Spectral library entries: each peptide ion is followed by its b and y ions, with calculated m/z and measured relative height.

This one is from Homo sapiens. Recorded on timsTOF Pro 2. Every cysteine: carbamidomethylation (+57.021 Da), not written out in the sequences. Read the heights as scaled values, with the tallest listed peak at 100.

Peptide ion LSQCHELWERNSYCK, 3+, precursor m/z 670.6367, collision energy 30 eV
```
628.298; 69 y9++
671.282; 95 y5+
755.314; 48 b6+
761.349; 43 y11++
841.364; 61 y12++
852.383; 61 b13++
905.393; 49 y13++
932.399; 83 b14++
948.909; 100 y14++
1255.589; 29 y9+
```

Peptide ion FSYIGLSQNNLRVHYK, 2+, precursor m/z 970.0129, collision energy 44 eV
```
447.235; 72 y3+
546.303; 19 y4+
568.277; 89 b5+
681.361; 76 b6+
702.405; 21 y5+
815.489; 100 y6+
896.451; 50 b8+
1428.771; 41 y12+
1541.855; 63 y13+
```

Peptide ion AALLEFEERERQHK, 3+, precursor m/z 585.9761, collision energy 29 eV
```
256.166; 31 b3+
369.250; 14 b4+
556.284; 27 y8++
594.798; 36 b10++
629.818; 44 y9++
694.339; 100 y10++
736.878; 36 b12++
750.881; 51 y11++
807.423; 44 y12++
842.942; 30 y13++
```

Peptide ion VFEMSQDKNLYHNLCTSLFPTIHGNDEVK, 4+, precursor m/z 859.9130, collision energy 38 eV
```
246.181; 19 y2+
247.144; 19 b2+
331.161; 18 y6++
375.224; 21 y3+
376.187; 13 b3+
399.691; 34 y7++
456.233; 30 y8++
555.283; 26 y10++
594.259; 9 b5+
596.787; 18 b10++
604.294; 6 y5+
661.315; 19 y6+
678.319; 29 b11++
746.848; 26 b12++
779.399; 25 y14++
798.374; 59 y7+
803.870; 17 b13++
837.345; 14 b7+
859.414; 20 y15++
860.412; 100 b14++
911.458; 22 y8+
940.427; 20 b15++
965.440; 4 b8+
972.978; 13 y17++
1012.506; 16 y9+
1034.467; 15 b17++
1079.483; 15 b9+
1091.009; 24 b18++
1109.559; 25 y10+
1164.543; 23 b19++
1179.581; 22 y20++
1213.069; 12 b20++
1263.593; 23 b21++
1355.630; 8 b11+
```

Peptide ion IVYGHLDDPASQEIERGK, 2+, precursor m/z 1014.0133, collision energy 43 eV
```
570.303; 97 b5+
1017.532; 24 y9+
1081.531; 100 b10+
1114.585; 22 y10+
1229.612; 54 y11+
1296.622; 65 b12+
1344.639; 90 y12+
```

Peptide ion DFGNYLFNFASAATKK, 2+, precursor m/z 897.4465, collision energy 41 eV
```
263.103; 58 b2+
320.124; 52 b3+
376.255; 37 y3+
434.167; 63 b4+
447.293; 63 y4+
518.330; 64 y5+
597.230; 94 b5+
605.362; 73 y6+
676.399; 34 y7+
710.314; 100 b6+
823.467; 58 y8+
857.383; 41 b7+
937.510; 53 y9+
971.426; 58 b8+
1084.579; 78 y10+
1197.663; 52 y11+
1360.726; 32 y12+
1531.790; 26 y14+
```